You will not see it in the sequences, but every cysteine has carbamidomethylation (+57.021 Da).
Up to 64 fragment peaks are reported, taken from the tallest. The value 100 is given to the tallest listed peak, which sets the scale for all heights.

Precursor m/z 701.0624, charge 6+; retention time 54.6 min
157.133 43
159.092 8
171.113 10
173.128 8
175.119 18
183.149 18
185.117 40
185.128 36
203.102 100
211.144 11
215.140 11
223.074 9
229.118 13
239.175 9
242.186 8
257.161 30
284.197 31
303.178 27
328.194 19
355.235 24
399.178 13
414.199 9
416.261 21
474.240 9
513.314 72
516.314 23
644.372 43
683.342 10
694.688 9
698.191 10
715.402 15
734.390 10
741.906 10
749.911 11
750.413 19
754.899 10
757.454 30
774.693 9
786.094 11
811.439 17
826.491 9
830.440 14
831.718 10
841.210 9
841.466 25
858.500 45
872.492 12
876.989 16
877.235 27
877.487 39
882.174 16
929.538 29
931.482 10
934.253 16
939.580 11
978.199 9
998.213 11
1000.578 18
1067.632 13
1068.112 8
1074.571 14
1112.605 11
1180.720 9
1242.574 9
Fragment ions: 175.119 [y1] | 303.178 [y3] | 416.261 [y4] | 513.314 [y5] | 257.161 [y5^2+] | 715.402 [y7] | 830.440 [y8] | 931.482 [y9] | 841.466 [y15^2+] | 185.128 [b2] | 284.197 [b3] | 355.235 [b4] | 157.133 [a2] | 414.199 [int(AIDN)]
Best hit: AIVAIDNPSDIFVISSRPIGQRAVLKFAKYTDTTPIAGR
Confidence in the match: highly likely, 90%
Modified residues: none
Chemical formula: C190H310N52O55
Precursor error: +5.9 ppm
Intensity explained: 31%
Precursor neutral mass: 4200.331 Da
Order not fixed by the main ion series: A1-I2, I5-V24, L25-Y30, A37-G38

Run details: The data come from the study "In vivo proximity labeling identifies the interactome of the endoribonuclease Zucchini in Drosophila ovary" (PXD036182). Sample origin: Drosophila melanogaster. Recorded for this sample: material: ovary; extract: streptavidin-enriched biotinylated peptides. Peptides were produced with trypsin as the protease. Instrument = Orbitrap Eclipse; fragmentation = HCD.